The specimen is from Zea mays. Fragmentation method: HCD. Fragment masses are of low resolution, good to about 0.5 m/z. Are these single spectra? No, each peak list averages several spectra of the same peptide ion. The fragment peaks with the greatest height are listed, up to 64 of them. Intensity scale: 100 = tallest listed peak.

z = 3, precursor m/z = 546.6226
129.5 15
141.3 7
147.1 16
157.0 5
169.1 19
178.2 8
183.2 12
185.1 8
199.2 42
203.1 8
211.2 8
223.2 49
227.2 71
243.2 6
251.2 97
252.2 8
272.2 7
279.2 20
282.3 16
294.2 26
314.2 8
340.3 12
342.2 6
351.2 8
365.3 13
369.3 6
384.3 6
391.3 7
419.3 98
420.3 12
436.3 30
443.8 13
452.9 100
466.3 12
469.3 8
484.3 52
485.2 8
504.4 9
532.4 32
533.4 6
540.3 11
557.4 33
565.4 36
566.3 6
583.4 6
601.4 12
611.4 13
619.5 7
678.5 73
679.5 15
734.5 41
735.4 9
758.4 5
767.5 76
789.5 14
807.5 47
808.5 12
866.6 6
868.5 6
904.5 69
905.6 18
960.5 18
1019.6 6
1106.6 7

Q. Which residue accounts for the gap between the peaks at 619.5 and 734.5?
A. Gap of 115.0 observed, consistent with residue mass 115.0 for aspartate (D).

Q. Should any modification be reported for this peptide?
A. No, nothing to report.

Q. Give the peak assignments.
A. 147.1 (y1) | 183.2 (y3++) | 223.2 (a2) | 251.2 (b2) | 294.2 (y2) | 365.3 (y3) | 391.3 (a4) | 419.3 (b4) | 420.3 (b4 M+1) | 436.3 (y4) | 443.8 (y8-H2O++) | 452.9 (y8++) | 504.4 (a5) | 532.4 (b5) | 533.4 (b5 M+1) | 565.4 (y5) | 566.3 (y5 M+1) | 601.4 (b6-H2O or y11-H2O++) | 619.5 (b6) | 678.5 (y6) | 679.5 (y6 M+1) | 734.5 (b7) | 735.4 (b7 M+1) | 789.5 (y7-H2O) | 807.5 (y7) | 808.5 (y7 M+1) | 904.5 (y8) | 905.6 (y8 M+1) | 960.5 (b9) | 1019.6 (y9) | 1106.6 (y10)

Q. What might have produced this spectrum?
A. HLPAISDPEIEAAFK, 99%

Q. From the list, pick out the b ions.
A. b2, b4, b5, b6, b7 and b9.

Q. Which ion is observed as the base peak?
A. The identity of the m/z 452.9 peak is y8++: the last 8 residues (PEIEAAFK), charge 2+.

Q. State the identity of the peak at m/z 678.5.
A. m/z 678.5 corresponds to y6, i.e. the last 6 residues (IEAAFK), charge 1+.